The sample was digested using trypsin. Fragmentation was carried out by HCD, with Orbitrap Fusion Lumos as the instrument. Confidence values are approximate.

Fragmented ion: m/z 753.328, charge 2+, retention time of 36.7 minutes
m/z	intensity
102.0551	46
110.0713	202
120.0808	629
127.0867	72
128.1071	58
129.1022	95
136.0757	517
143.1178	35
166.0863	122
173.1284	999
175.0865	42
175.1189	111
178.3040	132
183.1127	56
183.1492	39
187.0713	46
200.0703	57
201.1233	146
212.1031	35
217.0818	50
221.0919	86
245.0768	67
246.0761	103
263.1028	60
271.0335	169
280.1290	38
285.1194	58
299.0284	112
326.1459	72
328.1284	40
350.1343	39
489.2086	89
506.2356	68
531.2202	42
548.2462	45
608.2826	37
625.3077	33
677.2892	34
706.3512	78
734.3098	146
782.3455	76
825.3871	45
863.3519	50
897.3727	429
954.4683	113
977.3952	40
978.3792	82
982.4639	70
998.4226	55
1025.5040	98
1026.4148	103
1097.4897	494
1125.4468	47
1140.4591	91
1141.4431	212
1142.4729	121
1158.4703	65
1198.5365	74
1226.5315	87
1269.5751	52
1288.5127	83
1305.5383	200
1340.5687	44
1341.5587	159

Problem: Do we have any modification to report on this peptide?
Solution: The answer is no.

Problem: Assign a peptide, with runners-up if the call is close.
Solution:
1. SIYGERFEDENF [0.99]

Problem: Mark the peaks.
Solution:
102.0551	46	imm. E
110.0713	202	none
120.0808	629	imm. F
127.0867	72	none
128.1071	58	none
129.1022	95	none
136.0757	517	imm. Y
143.1178	35	none
166.0863	122	y1
173.1284	999	a2
175.0865	42	none
175.1189	111	none
178.3040	132	none
183.1127	56	b2-H2O
183.1492	39	none
187.0713	46	internal GE
200.0703	57	none
201.1233	146	b2
212.1031	35	none
217.0818	50	internal ED-CO
221.0919	86	internal YG
245.0768	67	internal ED
246.0761	103	none
263.1028	60	y2-NH3
271.0335	169	none
280.1290	38	y2
285.1194	58	none
299.0284	112	none
326.1459	72	none
328.1284	40	none
350.1343	39	internal YGE
489.2086	89	none
506.2356	68	internal YGER
531.2202	42	none
548.2462	45	internal RFED
608.2826	37	none
625.3077	33	none
677.2892	34	none
706.3512	78	b6
734.3098	146	none
782.3455	76	none
825.3871	45	none
863.3519	50	none
897.3727	429	none
954.4683	113	a8
977.3952	40	none
978.3792	82	none
982.4639	70	b8
998.4226	55	none
1025.5040	98	none
1026.4148	103	none
1097.4897	494	b9
1125.4468	47	y9-NH3
1140.4591	91	none
1141.4431	212	none
1142.4729	121	y9
1158.4703	65	none
1198.5365	74	a10
1226.5315	87	b10
1269.5751	52	none
1288.5127	83	y10-NH3
1305.5383	200	y10
1340.5687	44	b11
1341.5587	159	none

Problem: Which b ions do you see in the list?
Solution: b2, b6, b8, b9, b10 and b11.